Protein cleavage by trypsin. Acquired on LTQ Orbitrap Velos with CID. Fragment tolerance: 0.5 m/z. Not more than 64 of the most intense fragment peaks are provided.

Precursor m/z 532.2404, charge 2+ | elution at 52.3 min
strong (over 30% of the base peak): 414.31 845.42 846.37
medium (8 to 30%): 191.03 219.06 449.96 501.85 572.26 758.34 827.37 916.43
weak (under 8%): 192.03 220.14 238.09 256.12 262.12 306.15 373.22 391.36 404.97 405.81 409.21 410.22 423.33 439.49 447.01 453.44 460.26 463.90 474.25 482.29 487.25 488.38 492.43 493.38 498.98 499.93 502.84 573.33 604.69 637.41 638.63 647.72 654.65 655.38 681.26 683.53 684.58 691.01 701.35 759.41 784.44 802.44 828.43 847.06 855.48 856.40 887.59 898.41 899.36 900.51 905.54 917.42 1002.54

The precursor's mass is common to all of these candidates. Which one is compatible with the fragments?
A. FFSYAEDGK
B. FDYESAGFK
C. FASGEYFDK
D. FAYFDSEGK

Candidate C, FASGEYFDK.

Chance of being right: 0.99
Peak annotations: 845.42 = y7; 414.31 = y7-18^2; 846.37 = y7+i; 219.06 = b2; 758.34 = y6; 191.03 = a2; 572.26 = y4; 827.37 = y7-18; 449.96 = y8-18^2; 916.43 = y8; 917.42 = b8; 423.33 = y7^2; 759.41 = y6+i; 898.41 = y8-18; 306.15 = b3; 409.21 = y3; 573.33 = y4+i; 474.25 = b5-18; 262.12 = y2; 701.35 = y5; 784.44 = b7-18; 410.22 = y3+i